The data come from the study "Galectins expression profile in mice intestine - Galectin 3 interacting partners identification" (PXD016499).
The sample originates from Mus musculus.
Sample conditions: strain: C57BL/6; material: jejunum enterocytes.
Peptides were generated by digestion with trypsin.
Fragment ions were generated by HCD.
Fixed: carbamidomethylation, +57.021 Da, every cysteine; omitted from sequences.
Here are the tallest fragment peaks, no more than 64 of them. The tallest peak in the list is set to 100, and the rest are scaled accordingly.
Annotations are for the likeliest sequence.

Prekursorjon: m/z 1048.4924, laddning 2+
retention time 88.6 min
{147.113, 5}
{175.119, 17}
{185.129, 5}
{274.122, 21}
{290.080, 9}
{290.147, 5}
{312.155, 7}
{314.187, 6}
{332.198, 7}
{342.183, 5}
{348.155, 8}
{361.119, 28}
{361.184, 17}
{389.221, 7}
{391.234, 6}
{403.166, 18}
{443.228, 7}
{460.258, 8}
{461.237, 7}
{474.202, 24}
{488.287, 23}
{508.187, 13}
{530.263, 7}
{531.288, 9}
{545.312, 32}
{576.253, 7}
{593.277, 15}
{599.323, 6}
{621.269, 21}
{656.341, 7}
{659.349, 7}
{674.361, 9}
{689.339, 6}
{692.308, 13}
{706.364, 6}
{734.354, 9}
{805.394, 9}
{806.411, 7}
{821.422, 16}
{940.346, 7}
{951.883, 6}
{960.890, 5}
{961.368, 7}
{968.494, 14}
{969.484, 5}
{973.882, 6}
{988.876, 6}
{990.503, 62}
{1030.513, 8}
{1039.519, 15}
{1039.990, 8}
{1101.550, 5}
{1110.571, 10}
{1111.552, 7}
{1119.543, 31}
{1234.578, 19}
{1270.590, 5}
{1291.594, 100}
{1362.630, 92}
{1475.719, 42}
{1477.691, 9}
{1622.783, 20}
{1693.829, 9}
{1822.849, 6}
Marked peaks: y1 = 175.119 | internal LA = 185.129 | b2 = 274.122 | internal CE = 290.080 | y2 = 290.147 | internal AFL = 332.198 | internal EAF = 348.155 | internal CEA = 361.119 | y3 = 361.184 | internal FLAG = 389.221 | b3 = 403.166 | y4-NH3 = 443.228 | y4 = 460.258 | internal EAFL = 461.237 | b4 = 474.202 | internal CEAF = 508.187 | y5 = 531.288 | a5 = 593.277 | b5 = 621.269 | y6 = 659.349 | a6 = 706.364 | b6 = 734.354 | b7 = 805.394 | y7 = 806.411 | y9 = 990.503 | parent-NH3^2 = 1039.990 | y10 = 1119.543 | y11 = 1234.578 | y12 = 1291.594 | y13 = 1362.630 | y14 = 1475.719 | y15 = 1622.783 | y16 = 1693.829 | y17 = 1822.849
Shortlist: {"LCEAFLAGDEPSFQAVADR": "99%"}
Modified residues: only the fixed ones; Matched intensity: 71%; Bonds covered: 16 of 18; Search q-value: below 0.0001; Protein: Cytosolic endo-beta-N-acetylglucosaminidase (Engase, Q8BX80); Protein positions: 193-211; Taxon: Mus musculus; Observed mass: 2094.970 Da; Order taken from the database: L1-C2, P11-S12